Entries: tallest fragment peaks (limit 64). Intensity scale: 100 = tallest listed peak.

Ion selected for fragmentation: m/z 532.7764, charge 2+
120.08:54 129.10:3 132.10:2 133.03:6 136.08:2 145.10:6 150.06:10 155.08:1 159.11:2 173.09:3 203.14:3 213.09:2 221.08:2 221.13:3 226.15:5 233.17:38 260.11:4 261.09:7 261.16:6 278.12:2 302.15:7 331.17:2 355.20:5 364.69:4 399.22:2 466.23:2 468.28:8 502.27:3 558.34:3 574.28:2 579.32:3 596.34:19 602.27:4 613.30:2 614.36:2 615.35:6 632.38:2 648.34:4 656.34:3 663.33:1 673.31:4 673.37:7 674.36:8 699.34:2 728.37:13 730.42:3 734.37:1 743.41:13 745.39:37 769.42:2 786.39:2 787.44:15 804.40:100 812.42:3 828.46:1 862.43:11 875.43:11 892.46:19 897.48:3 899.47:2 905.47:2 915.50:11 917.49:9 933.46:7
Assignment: ATFPKEIQM
Est. probability: 99%
Formula: C48H77N11O14S | Intensity explained: 50% | Bond coverage: 6 of 8 | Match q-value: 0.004 | Precursor neutral mass: 1063.538 Da | Residues whose order the peaks leave open: A1-T2, K5-E6
Peak assignments:
120.08: F immonium
145.10: a2
150.06: y1
155.08: b2-H2O
173.09: b2
226.15: int. PK
260.11: y2-H2O
261.09: y2-NH3
278.12: y2
302.15: b3-H2O
355.20: int. PKE
364.69: y6-NH3(2+)
468.28: int. PKEI
502.27: int. FPKE
596.34: int. PKEIQ
648.34: y5
656.34: b6-H2O
674.36: b6
728.37: y6-NH3
745.39: y6
769.42: b7-H2O
787.44: b7
875.43: y7-NH3
892.46: y7
897.48: b8-H2O
915.50: b8
Likely also present: FIMDRAQAL [z=2] - y1 132.10, y2 203.14, b2 261.16, y5 558.34, b5 663.33, b6 734.37, y7 804.40, b7 862.43, y8 917.49, b8 933.46

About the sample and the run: Source organism: Homo sapiens. Recorded for this sample: material: primary tumor tissue (colon); clinical group: gastrointestinal stromal tumor; extract: HLA class I peptides (W6/32 immunoprecipitation). Proteolytic digestion was not part of the sample preparation. Instrument used: Orbitrap Ascend.